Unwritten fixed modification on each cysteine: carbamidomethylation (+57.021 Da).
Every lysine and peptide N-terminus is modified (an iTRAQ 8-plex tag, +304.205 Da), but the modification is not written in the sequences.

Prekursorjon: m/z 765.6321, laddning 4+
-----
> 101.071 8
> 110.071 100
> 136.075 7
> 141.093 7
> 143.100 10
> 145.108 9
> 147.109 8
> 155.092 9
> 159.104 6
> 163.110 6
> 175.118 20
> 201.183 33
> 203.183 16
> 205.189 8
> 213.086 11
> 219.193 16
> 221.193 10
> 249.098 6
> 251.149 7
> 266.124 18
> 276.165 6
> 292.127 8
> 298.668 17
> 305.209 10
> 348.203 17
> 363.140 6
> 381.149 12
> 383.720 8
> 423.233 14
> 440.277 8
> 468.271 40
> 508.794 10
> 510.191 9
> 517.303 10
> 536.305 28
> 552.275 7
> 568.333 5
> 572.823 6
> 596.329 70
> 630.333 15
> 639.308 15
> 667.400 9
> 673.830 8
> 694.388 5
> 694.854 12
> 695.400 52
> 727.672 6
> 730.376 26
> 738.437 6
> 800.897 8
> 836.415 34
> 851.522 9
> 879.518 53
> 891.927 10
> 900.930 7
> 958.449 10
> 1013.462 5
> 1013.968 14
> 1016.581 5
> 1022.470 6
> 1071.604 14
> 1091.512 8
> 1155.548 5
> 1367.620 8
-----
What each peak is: 175.118: y1+, 276.165: y2+, 423.233: y3+, 552.275: y4+, 639.308: y5+, 1071.604: y6+, 536.305: y6++, 673.830: y8++, 730.376: y9++, 836.415: y11++, 900.930: y12++, 958.449: y13++, 1022.470: y14++, 727.672: y15+++, 468.271: b1+, 596.329: b2+, 695.400: b3+, 879.518: b5+, 1016.581: b6+, 508.794: b6++, 572.823: b7++, 630.333: b8++, 694.854: b9++, 800.897: b11++, 891.927: y12-H2O++, 1013.462: y14-H2O++, 1013.968: y14-NH3++, 440.277: a1+, 568.333: a2+, 667.400: a3+, 851.522: a5+, 213.086: PD internal, 251.149: IH internal, 266.124: HQ internal, 381.149: HQD internal, 510.191: HQDE internal, 101.071: immonium Q, 110.071: immonium H, 136.075: immonium Y, 305.209: tag ion
Call: YQVAIHQDEPDICDKSEFTR
Est. probability: 90%
Modifications: only the fixed ones
Calculated mass: 3058.5280 Da
Precursor mass error: -9.4 ppm
Share of listed intensity explained: 75%
Bond coverage: 16 of 19
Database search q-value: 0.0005
Protein: Arginyl-tRNA--protein transferase 1 (Ate1, A0A8I6AL43)
Observed mass: 3058.499 Da

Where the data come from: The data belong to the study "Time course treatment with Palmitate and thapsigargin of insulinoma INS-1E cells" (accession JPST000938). In terms of species, the sample is from Rattus rattus. Sample conditions: material: INS-1E insulinoma cells; strain: INS-1E. Enzyme used for proteolysis: trypsin. Spectra were acquired by HCD fragmentation; the instrument was LTQ Orbitrap Velos.